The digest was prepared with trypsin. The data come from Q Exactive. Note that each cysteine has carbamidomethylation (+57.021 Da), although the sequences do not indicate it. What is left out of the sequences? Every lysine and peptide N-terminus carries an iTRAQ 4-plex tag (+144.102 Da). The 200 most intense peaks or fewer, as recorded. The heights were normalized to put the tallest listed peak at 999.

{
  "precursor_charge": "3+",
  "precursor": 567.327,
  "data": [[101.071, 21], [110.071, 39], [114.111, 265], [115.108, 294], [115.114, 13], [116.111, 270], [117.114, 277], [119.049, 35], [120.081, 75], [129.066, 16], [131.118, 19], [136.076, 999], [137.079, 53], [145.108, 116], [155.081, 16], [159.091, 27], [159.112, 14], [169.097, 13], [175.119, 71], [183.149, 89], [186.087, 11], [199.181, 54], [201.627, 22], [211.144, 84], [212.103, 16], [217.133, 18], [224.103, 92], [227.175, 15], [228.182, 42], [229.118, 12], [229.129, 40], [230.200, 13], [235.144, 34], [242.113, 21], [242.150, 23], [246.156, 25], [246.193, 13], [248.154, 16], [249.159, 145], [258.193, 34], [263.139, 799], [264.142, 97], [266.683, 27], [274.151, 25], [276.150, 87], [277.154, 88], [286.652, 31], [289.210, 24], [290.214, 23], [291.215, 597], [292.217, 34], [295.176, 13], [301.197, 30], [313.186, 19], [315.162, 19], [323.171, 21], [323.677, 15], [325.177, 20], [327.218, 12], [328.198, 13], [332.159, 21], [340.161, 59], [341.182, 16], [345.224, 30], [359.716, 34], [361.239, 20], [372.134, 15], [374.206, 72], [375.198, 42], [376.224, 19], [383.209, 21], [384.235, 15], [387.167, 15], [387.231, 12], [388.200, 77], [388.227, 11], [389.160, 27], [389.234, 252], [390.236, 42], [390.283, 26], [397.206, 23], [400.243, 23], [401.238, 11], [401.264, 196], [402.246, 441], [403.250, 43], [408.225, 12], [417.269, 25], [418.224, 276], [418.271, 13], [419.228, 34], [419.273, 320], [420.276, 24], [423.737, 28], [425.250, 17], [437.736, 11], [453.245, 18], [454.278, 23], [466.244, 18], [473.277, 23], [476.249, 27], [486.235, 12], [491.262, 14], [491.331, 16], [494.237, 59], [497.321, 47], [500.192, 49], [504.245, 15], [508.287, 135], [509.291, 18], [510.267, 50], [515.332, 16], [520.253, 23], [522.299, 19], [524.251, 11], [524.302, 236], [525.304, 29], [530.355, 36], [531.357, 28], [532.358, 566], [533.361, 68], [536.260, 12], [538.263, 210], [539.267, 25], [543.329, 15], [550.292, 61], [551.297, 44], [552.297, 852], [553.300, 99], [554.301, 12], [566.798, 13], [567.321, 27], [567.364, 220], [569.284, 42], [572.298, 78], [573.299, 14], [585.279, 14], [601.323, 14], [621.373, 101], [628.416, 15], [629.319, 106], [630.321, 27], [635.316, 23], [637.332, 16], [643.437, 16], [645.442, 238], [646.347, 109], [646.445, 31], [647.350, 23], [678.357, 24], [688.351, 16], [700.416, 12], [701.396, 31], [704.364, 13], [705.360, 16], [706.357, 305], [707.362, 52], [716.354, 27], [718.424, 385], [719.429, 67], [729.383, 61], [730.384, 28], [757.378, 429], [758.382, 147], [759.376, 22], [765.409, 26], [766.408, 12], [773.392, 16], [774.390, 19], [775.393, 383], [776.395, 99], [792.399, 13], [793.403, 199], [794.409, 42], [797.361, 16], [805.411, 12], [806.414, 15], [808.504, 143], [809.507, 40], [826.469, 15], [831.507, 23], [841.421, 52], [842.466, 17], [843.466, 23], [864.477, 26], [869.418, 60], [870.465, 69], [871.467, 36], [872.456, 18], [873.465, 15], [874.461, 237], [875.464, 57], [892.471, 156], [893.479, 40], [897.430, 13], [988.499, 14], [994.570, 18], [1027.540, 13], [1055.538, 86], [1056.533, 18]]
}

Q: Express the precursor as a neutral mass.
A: It comes to 1698.959 Da, via (m/z − 1.00728) × 3.

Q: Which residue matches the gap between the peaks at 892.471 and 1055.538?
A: The gap amounts to 163.067; the matching residue is tyrosine (Y) at residue mass 163.063.

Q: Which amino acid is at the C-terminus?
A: Lysine [K].

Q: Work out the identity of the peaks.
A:
- 291.22: y1+
- 419.27: y2+
- 532.36: y3+
- 266.68: y3++
- 645.44: y4+
- 808.50: y5+
- 276.15: b1+
- 389.23: b2+
- 552.30: b3+
- 793.40: b6+
- 892.47: b7+
- 1055.54: b8+
- 401.26: y2-H2O+
- 402.25: y2-NH3+
- 201.63: y2-NH3++
- 515.33: y3-NH3+
- 628.42: y4-NH3+
- 775.39: b6-H2O+
- 874.46: b7-H2O+
- 248.15: a1+
- 361.24: a2+
- 524.30: a3+
- 765.41: a6+
- 864.48: a7+
- 1027.54: a8+
- 155.08: int(PG)
- 199.18: int(LL-CO)
- 224.10: int(PGS-H2O)
- 227.18: int(LL)
- 235.14: int(VY-CO)
- 242.11: int(PGS)
- 242.15: int(LQ)
- 249.16: int(LY-CO)
- 263.14: int(VY)
- 277.15: int(LY)
- 341.18: int(PGSV)
- 374.21: int(LYP)
- 376.22: int(VYL)
- 390.24: int(YLL)
- 504.25: int(PGSVY)
- 101.07: immonium Q
- 136.08: immonium Y
- 145.11: tag ion
- 114.11: tag reporter
- 115.11: tag reporter
- 115.11: tag reporter
- 116.11: tag reporter
- 117.11: tag reporter
- 137.08: immonium Y 13C
- 264.14: int(VY) 13C
- 292.22: y1+ 13C
- 403.25: y2-NH3+ 13C
- 420.28: y2+ 13C
- 525.30: a3+ 13C
- 533.36: y3+ 13C
- 553.30: b3+ 13C
- 554.30: b3+ 13C2
- 646.45: y4+ 13C
- 766.41: a6+ 13C
- 776.40: b6-H2O+ 13C
- 794.41: b6+ 13C
- 809.51: y5+ 13C
- 875.46: b7-H2O+ 13C
- 893.48: b7+ 13C
- 1056.53: b8+ 13C

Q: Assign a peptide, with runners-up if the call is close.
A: {"MLYPGSVYLLQK": "99%"}

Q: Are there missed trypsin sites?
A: None.